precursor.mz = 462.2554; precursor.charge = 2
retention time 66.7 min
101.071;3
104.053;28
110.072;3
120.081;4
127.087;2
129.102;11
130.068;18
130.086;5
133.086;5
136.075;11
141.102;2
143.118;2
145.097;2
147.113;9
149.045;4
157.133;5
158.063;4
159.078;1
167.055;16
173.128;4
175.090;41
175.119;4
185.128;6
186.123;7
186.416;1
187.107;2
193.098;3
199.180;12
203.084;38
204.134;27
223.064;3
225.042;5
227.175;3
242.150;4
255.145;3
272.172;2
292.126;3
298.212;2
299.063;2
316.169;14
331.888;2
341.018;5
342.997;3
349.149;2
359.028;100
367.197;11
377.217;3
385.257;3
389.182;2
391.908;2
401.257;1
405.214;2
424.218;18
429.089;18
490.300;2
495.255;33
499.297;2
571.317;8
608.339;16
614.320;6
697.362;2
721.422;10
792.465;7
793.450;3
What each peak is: 104.053 imm(M), 129.102 y1-18, 130.086 y1-17, 136.075 imm(Y), 147.113 y1, 157.133 internal-AL-28, 175.090 a2, 185.128 internal-AL, 186.123 y2-18, 187.107 y2-17, 199.180 internal-LI-28, 203.084 b2, 204.134 y2, 227.175 internal-LI, 242.150 internal-IAG, 292.126 internal-AGY, 298.212 internal-ALI, 316.169 b3, 349.149 internal-AGYG, 367.197 y3, 405.214 internal-IAGY, 424.218 y4, 495.255 y5, 608.339 y6, 721.422 y7, 792.465 y8
Suggested sequence: MALIAGYGK
Confidence: 99%
Theoretical neutral mass: 922.4946 Da
Error: +1.8 ppm
Intensity explained: 56%
Cleavages seen: 8 of 8
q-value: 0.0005
Protein: Lipid-binding protein (DASC09_013650, A0AAV5QI27)
Residues: 213-221
Precursor neutral mass: 922.496 Da
Residues whose order the peaks leave open: none

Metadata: The origin of the sample is Saccharomycopsis capsularis. The sample: strain: NRRL Y-17639; genotype: wild type; material: cells; medium: YPD agar; time: vegetative growth, 3 days. Protein digestion was performed with trypsin. Measured on Q Exactive (HCD).